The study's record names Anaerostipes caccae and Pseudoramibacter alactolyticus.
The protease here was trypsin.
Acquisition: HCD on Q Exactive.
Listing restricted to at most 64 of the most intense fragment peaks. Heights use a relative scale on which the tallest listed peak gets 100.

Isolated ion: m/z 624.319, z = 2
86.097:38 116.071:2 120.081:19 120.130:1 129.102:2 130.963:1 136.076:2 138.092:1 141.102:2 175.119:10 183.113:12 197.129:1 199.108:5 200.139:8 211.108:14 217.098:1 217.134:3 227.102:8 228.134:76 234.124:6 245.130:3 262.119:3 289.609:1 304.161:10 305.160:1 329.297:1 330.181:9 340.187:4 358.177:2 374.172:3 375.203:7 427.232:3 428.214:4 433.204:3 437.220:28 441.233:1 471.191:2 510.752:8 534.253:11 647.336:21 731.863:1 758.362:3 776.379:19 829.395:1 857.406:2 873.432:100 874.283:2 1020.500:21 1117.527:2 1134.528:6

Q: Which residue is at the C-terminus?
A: Arginine, R.

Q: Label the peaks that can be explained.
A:
175.119 y1
304.161 y2
433.204 y3
534.253 y4
647.336 y5
776.379 y6
873.432 y7
437.220 y7^2
1020.500 y8
510.752 y8^2
228.134 b2
375.203 b3
758.362 y6-H2O
428.214 y7-H2O^2
1117.527 y9-NH3
211.108 b2-NH3
358.177 b3-NH3
200.139 a2
199.108 internal PE-CO
217.134 internal FP-CO
227.102 internal PE
234.124 internal NF-CO
245.130 internal FP
262.119 internal NF
340.187 internal PEL
374.172 internal FPE
441.233 internal PELT
86.097 imm. L/I
120.081 imm. F

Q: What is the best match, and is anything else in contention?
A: LNFPELTEER
Assignment confidence: almost certain, 99%
Runners-up: -

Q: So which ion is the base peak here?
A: The signal at m/z 873.432 is annotated y7: the last 7 residues (PELTEER), charge 1+.

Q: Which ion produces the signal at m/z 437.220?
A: It is y7^2 at m/z 437.220: the last 7 residues (PELTEER), charge 2+.